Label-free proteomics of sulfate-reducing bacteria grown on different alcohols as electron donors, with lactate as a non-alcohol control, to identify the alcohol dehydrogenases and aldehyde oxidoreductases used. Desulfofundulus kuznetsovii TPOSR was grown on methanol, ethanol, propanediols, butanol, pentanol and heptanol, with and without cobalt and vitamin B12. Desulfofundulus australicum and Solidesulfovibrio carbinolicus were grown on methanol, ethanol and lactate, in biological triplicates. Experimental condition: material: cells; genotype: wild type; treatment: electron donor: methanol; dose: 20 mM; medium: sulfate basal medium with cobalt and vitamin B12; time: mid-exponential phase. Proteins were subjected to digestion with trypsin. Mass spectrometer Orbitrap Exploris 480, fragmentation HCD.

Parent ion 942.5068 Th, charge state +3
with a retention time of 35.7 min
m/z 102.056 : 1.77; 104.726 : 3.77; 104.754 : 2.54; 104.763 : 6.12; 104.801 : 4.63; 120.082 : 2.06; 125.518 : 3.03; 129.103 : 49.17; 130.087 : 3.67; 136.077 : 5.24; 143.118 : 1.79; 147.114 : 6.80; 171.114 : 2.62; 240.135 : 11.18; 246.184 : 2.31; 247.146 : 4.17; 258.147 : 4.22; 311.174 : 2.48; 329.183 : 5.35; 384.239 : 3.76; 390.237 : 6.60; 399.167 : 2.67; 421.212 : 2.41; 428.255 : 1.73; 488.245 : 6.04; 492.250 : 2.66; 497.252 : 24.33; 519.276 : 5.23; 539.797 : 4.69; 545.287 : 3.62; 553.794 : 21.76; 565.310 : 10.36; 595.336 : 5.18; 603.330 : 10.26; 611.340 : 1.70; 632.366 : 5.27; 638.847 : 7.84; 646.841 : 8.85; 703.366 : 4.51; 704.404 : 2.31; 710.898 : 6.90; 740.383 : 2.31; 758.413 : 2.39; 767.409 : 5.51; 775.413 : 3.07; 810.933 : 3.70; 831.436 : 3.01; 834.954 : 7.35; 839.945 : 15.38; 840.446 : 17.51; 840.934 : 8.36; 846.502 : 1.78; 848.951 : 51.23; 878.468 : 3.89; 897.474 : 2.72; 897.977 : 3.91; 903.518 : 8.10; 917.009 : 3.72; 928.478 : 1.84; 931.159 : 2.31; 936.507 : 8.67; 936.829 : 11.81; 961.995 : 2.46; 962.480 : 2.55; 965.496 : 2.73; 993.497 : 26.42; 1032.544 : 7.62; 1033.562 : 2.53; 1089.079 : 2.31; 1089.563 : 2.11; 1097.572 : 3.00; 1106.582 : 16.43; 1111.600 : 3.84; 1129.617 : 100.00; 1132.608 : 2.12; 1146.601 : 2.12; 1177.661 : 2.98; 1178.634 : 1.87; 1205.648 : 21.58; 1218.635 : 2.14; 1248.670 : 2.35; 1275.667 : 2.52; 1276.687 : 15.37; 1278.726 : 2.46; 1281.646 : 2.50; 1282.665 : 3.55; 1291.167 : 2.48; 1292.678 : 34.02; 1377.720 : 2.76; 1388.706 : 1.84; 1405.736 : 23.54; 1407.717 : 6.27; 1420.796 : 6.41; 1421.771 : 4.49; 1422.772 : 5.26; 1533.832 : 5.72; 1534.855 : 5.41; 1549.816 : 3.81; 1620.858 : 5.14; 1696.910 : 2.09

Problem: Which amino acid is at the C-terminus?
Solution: K, that is, lysine.

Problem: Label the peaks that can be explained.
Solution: {"y1 +K": 147.114, "y2 +V": 246.184, "y4 +GS": 390.237, "y5 +E": 519.276, "y6 +L": 632.366, "y8 +TI": 846.502, "y9 +G": 903.518, "y11 +PE": 1129.617, "y11++": 565.310, "y12 +Y": 1292.678, "y12++": 646.841, "y13 +K": 1420.796, "y13++": 710.898, "y14 +E": 1549.816, "y14++": 775.413, "y15 +A": 1620.858, "y15++": 810.933, "y17++ +IV": 917.009, "b3 +QVR": 384.239, "b5 +PN": 595.336, "b7 +PW": 878.468, "b8 +D": 993.497, "b8++": 497.252, "b9 +I": 1106.582, "b9++": 553.794, "b10 +V": 1205.648, "b10++": 603.330, "b11 +A": 1276.687, "b11++": 638.847, "b12 +E": 1405.736, "b12++": 703.366, "b13 +K": 1533.832, "b13++": 767.409, "b14 +Y": 1696.910, "b14++": 848.951, "b15++ +P": 897.474, "b16++ +E": 961.995, "b19++ +GTI": 1097.572, "b21++ +LE": 1218.635, "y1-H2O": 129.103, "y1-NH3": 130.087, "y11-H2O": 1111.600, "y12-NH3": 1275.667, "y23-NH3++": 1291.167, "b8-H2O++": 488.245, "b9-NH3": 1089.563, "b9-NH3++": 545.287, "b12-NH3": 1388.706, "b13-H2O++": 758.413, "b14-H2O++": 839.945, "b14-NH3++": 840.446, "b23-H2O++": 1281.646, "a8": 965.496, "a10": 1177.661, "parent-H2O+++": 936.507, "parent-NH3+++": 936.829, "int. VA-CO": 143.118, "int. VA": 171.114, "int. EK-H2O": 240.135, "int. EK": 258.147, "int. AEK-H2O": 311.174, "int. AEK": 329.183, "int. PWD": 399.167, "int. EKY": 421.212, "int. VAEK": 428.255, "int. AEKY": 492.250, "int. PEGTIL": 611.340, "imm E": 102.056, "imm Y": 136.077, "b15++ isotope": 897.977}

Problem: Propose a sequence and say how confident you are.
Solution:
#1 QVRPNPWDIVAEKYPEGTILEGSVK, 0.99

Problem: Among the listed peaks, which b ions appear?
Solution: b3, b5, b7, b8, b9, b10, b11, b12, b13, b14, b15, b16, b19 and b21.

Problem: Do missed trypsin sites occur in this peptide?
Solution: 1: after K13.

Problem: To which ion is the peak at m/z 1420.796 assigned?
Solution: m/z 1420.796 corresponds to y13, i.e. the last 13 residues (KYPEGTILEGSVK), charge 1+.